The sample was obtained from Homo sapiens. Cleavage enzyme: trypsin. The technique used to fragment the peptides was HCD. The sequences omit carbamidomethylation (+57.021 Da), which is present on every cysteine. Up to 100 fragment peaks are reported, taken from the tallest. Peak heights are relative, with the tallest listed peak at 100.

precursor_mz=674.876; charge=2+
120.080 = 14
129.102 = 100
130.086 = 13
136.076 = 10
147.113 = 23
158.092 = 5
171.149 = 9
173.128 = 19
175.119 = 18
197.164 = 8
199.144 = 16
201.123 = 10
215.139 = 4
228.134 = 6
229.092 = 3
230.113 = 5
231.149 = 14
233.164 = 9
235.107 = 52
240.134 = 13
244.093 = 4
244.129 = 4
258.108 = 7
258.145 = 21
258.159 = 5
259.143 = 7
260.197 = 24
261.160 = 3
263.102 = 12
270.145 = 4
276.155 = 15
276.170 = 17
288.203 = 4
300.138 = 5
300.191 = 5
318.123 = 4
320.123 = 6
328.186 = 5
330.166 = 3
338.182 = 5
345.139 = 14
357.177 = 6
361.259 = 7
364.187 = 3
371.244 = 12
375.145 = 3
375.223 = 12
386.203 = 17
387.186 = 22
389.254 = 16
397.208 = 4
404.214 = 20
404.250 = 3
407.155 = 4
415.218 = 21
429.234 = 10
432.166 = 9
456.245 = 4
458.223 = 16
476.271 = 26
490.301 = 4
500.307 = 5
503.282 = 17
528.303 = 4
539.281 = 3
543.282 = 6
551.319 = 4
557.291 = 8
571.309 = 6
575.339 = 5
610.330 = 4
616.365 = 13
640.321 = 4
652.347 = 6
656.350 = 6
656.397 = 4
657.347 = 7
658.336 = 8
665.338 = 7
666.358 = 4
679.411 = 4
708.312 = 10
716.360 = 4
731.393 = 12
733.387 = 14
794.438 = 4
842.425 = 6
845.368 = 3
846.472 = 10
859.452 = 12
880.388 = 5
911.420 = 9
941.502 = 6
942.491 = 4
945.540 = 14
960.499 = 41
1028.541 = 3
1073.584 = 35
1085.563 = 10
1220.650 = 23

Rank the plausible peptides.
KFITQDLVQEK, high

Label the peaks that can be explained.
- imm(F), 120.080
- y1-H2O, 129.102
- y1-NH3, 130.086
- y1, 147.113
- y2-H2O, 258.145
- b2-H2O, 258.159
- b2-NH3, 259.143
- y2, 276.155
- b2, 276.170
- int. DLV, 328.186
- int. TQD, 345.139
- int. QDL, 357.177
- a3, 361.259
- b3-H2O, 371.244
- y3-H2O, 386.203
- y3-NH3, 387.186
- b3, 389.254
- y3, 404.214
- int. QDLV, 456.245
- int. ITQD, 458.223
- b4, 490.301
- y4, 503.282
- b9-H2O 2+, 528.303
- y5, 616.365
- prec-NH3 2+, 666.358
- b6-NH3, 716.360
- y6, 731.393
- b6, 733.387
- y7-NH3, 842.425
- b7, 846.472
- y7, 859.452
- y8-H2O, 942.491
- b8, 945.540
- y8, 960.499
- y10, 1220.650

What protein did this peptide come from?
Melanoma-associated antigen B1 (MAGEB1, P43366), residues 243 to 253.